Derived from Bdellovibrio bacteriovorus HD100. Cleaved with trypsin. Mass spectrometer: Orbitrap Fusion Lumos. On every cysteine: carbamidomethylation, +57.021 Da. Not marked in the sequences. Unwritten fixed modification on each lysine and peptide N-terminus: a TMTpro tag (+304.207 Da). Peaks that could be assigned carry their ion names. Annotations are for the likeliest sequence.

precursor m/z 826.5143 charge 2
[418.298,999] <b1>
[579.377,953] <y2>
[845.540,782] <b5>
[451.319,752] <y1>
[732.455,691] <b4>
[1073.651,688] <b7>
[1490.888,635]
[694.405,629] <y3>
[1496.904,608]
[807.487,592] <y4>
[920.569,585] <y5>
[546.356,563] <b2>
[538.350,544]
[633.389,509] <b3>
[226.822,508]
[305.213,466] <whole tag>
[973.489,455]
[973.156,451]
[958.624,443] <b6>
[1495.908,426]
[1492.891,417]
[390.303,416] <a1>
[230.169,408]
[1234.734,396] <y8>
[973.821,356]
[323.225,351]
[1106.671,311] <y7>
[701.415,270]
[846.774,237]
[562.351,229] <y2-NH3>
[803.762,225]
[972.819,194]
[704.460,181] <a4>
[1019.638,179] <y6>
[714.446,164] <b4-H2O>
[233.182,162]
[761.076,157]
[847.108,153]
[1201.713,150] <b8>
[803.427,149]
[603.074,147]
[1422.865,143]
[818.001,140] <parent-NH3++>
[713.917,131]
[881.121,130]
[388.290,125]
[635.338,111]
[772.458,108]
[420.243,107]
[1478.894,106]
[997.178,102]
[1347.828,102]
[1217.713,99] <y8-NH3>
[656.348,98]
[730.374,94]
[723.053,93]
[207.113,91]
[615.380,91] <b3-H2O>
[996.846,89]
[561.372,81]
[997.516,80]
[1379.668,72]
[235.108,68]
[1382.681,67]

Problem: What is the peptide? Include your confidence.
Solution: IQSVLLDQK
Assignment confidence: very strong, 99%
Alternative assignments: none close

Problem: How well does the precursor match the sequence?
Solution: Since the calculated m/z is 826.5156, the error works out to -1.5 ppm.

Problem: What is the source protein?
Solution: Iron-sulfur cluster-binding protein (Bd2614, Q6MK02), residues 224 to 232.

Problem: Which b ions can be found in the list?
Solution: b1, b2, b3, b4, b5, b6, b7 and b8.